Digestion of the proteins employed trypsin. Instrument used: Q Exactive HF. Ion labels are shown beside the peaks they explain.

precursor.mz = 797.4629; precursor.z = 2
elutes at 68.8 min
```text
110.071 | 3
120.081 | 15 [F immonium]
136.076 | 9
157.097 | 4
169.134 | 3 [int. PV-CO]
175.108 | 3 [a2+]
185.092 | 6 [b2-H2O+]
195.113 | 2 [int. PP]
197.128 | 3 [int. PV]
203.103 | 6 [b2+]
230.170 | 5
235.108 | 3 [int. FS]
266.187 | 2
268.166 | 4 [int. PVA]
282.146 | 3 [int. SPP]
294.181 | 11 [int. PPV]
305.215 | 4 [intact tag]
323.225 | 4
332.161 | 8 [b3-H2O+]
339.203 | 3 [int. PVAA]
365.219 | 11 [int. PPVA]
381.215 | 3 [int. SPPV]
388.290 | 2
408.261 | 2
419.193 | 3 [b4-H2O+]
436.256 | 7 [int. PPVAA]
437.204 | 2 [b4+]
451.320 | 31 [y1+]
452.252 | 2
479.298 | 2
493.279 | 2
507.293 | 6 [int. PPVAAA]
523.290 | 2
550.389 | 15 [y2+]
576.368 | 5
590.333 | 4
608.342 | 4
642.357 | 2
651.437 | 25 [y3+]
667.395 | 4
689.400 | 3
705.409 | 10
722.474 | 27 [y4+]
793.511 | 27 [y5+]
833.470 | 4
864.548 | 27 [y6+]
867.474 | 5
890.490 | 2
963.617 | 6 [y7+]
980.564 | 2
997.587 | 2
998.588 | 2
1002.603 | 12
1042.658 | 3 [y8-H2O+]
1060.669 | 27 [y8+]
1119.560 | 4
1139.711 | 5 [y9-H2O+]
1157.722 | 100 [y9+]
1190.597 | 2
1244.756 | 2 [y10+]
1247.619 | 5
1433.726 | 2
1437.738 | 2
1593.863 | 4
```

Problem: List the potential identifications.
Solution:
- TTFSPPVAAATVK[+304.2071] (prob. 99%)